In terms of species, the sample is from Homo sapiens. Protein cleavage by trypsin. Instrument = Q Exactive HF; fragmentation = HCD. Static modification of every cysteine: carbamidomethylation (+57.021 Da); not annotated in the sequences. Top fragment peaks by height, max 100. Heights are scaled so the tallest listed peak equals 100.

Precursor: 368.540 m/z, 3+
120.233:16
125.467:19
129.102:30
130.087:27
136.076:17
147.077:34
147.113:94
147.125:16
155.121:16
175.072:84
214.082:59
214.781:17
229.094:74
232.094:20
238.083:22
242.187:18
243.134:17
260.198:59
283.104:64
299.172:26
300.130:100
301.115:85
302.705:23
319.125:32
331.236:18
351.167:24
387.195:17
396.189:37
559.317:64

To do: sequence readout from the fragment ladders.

Taking the precursor at m/z 368.540 with its charge of 3+, we get a neutral mass of 1102.598 Da.

y ions, from the C-terminus, starting at water plus a proton (19.018):
y1 147.113: +128.095 = K
y2 260.198: +113.085 = L/I
y3 331.236: +71.038 = A
y5 559.317: +228.081 = a gap, perhaps M + P, or N + N
MH+ exceeds the last y ion by 544.29, corresponding to residues not identified by this step

b ladder, starting at 1.007 for a proton, read from the N-terminus:
b2 175.072: +174.065 = possibly S + S
b3 232.094: +57.022 = G
b4 319.125: +87.031 = S

Between the cleavages of b 319.125 and y 559.317, by the precursor mass: 226.17 = possibly L/I + L/I

Combined: <gap 174.065>GS<gap 226.17><gap 228.081>ALK. These steps give only the mass of each gap. L stands for leucine or isoleucine, which have the same mass.

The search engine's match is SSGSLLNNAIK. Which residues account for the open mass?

SS accounts for the 174.065 gap (calc. 174.064).
LL accounts for the 226.17 gap (calc. 226.168).
NN accounts for the 228.081 gap (calc. 228.086).
Calculated mass 1102.598 Da; observed 1102.598 Da.

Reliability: high
Identified fragments: 300.130 NNA internal, 147.113 y1, 301.115 b4-H2O, 175.072 b2, 229.094 NN internal, 559.317 y5, 214.082 b3-H2O, 260.198 y2, 147.077 a2, 319.125 b4, 129.102 y1-H2O, 130.087 y1-NH3, 299.172 NAI internal, 232.094 b3, 331.236 y3, 242.187 y2-H2O